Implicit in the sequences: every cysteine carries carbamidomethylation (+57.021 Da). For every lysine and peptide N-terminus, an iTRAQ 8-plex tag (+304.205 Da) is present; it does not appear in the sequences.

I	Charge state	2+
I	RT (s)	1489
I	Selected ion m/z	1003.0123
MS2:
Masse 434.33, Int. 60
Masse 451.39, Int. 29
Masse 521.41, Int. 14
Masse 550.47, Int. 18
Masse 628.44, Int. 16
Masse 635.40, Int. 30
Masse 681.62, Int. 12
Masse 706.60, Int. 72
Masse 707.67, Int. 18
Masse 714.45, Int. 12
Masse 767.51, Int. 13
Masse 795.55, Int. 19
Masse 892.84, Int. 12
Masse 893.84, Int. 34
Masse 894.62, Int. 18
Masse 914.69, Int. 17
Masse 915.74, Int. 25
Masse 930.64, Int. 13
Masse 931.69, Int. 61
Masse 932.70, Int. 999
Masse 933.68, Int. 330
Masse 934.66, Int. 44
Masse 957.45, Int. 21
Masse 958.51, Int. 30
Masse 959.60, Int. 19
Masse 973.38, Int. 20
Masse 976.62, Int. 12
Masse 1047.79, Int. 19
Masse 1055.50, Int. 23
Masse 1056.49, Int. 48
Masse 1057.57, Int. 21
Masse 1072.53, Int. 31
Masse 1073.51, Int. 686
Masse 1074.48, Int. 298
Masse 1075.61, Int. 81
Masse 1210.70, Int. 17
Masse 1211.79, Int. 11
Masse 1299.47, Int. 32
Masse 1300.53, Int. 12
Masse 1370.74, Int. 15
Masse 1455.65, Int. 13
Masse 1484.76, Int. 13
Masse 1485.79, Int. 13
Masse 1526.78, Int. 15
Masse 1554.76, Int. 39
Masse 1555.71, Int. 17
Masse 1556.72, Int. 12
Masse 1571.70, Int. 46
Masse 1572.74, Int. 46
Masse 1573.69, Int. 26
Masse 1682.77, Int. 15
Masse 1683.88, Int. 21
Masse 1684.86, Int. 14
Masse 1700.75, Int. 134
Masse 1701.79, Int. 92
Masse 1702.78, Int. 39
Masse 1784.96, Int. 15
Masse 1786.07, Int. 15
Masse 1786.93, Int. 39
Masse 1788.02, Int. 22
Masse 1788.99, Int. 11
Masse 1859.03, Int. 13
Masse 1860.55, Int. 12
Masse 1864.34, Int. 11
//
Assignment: ESNCYDPERVK
Certainty: high, 99%
Runners-up: none in contention
Formula: C71[13C]14H137N23[15N]2O28S; Calculated monoisotopic mass: 2004.0196 Da; Error: -4.8 ppm; Intensity explained: 72%; Cleavages seen: 7 of 10; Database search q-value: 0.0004; From protein: Clathrin heavy chain 1 (Cltc, P11442); Observed mass: 2004.010 Da
Interpreted peaks: 451.39 y1, 550.47 y2, 635.40 b3, 706.60 y3, 707.67 y3 isotope, 915.74 y5-NH3, 932.70 y5, 933.68 y5 isotope, 958.51 b5, 959.60 b5 isotope, 1055.50 b6-H2O, 1056.49 b6-NH3, 1057.57 b6-NH3 isotope, 1073.51 b6, 1074.48 b6 isotope, 1299.47 b8, 1300.53 b8 isotope, 1554.76 b10, 1555.71 b10 isotope, 1571.70 y10, 1572.74 y10 isotope

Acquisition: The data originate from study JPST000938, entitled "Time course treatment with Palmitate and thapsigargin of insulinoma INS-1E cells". Derived from Rattus rattus. Sample details: material: INS-1E insulinoma cells; strain: INS-1E. Proteolysis: trypsin. Spectra were acquired by CID fragmentation; the instrument was LTQ Orbitrap Velos. Fragments were measured at unit resolution, so match them within 0.5 m/z.